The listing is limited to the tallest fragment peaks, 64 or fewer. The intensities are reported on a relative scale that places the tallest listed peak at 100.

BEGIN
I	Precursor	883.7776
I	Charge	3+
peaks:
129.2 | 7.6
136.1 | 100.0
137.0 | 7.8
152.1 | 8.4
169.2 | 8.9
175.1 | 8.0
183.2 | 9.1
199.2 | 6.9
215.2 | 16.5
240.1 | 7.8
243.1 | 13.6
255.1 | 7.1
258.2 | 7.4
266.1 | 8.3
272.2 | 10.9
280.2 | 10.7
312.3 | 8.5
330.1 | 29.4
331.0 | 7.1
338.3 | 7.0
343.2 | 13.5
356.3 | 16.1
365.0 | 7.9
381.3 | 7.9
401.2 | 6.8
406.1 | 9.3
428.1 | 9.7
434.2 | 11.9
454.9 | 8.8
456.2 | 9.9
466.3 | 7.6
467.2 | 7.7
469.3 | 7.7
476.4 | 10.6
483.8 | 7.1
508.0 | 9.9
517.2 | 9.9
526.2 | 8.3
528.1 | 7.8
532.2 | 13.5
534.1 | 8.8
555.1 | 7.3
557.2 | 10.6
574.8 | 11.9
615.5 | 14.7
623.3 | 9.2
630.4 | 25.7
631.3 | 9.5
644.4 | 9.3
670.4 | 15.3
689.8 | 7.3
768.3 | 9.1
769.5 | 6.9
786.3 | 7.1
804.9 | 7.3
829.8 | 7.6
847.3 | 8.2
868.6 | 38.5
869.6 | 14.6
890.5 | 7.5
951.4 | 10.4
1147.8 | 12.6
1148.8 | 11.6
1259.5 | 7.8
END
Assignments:
  175.1 y1 +R
  272.2 y2 +P
  343.2 y3 +A
  456.2 y4 +I
  670.4 y6 +TL
  868.6 y8 +PT
  623.3 y11++ +PVT[+79.9663]
  847.3 y15++
  243.1 b2 +EL
  356.3 b3 +I
  469.3 b4 +L
  476.4 y9-H3PO4++
  890.5 y17-H3PO4++
  338.3 b3-H2O
  215.2 a2
  615.5 a6
  574.8 y10++ or y11-H3PO4++
  1147.8 y21++ or y11-H3PO4
  869.6 y8 M+1
Putative peptide: ELILSSEPSPAVT[+79.9663]PVT[+79.9663]PTTLIAPR
Match probability: 75%
Alternative assignments: ELILSSEPS[+79.9663]PAVTPVT[+79.9663]PTTLIAPR, probability 20%
The fragments leave the site open.
Precursor neutral mass: 2648.311 Da

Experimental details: The specimen is from Mus musculus. The experiment used Orbitrap Fusion Lumos as its mass spectrometer. Fragments were measured at unit resolution, so match them within 0.5 m/z.